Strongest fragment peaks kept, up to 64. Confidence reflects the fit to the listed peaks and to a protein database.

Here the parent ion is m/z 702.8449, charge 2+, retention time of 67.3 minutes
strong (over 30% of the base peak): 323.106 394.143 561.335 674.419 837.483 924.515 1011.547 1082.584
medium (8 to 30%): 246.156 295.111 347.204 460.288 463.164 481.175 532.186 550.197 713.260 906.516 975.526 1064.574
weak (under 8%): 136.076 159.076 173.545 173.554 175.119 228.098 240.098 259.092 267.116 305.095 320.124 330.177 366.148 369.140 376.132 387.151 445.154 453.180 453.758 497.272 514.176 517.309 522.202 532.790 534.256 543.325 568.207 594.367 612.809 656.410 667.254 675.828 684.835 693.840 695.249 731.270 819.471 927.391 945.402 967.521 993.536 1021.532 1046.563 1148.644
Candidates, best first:
* (fo)-YMASSYLTLTAR 85%
Modifications: formylation on the N-terminus
Elemental formula: C62H97N15O20S
Calculated monoisotopic mass: 1403.6755 Da
Precursor error: -0.2 ppm
Share of listed intensity explained: 88%
Cleavages seen: 10 of 11
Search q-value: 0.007
Order not shown by the fragments: Y1-M2
Assignments: 136.076 immonium Y, 159.076 internal AS, 175.119 y1, 246.156 y2, 295.111 a2, 305.095 b2-H2O, 323.106 b2, 330.177 y3-NH3, 347.204 y3, 366.148 a3, 376.132 b3-H2O, 394.143 b3, 453.180 a4, 453.758 y8-H2O(2+), 460.288 y4, 463.164 b4-H2O, 481.175 b4, 497.272 y9-H2O(2+), 532.790 y10-H2O(2+), 543.325 y5-H2O, 550.197 b5-H2O, 561.335 y5, 568.207 b5, 656.410 y6-H2O, 674.419 y6, 693.840 precursor-H2O(2+), 713.260 b6-H2O, 731.270 b6, 819.471 y7-H2O, 837.483 y7, 924.515 y8, 927.391 b8-H2O, 945.402 b8, 993.536 y9-H2O, 1011.547 y9, 1064.574 y10-H2O, 1082.584 y10

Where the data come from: organism=Mus musculus. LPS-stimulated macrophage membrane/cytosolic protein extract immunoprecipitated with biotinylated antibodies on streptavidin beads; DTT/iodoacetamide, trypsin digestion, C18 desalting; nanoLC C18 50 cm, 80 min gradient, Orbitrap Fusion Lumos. Sample details: material: macrophage protein extract; treatment: LPS stimulation overnight; dose: 500 ng/ml LPS; extract: immunoprecipitation with biotinylated monoclonal antibody. Digest: trypsin. Fragmentation by HCD; spectra measured on Orbitrap Fusion Lumos.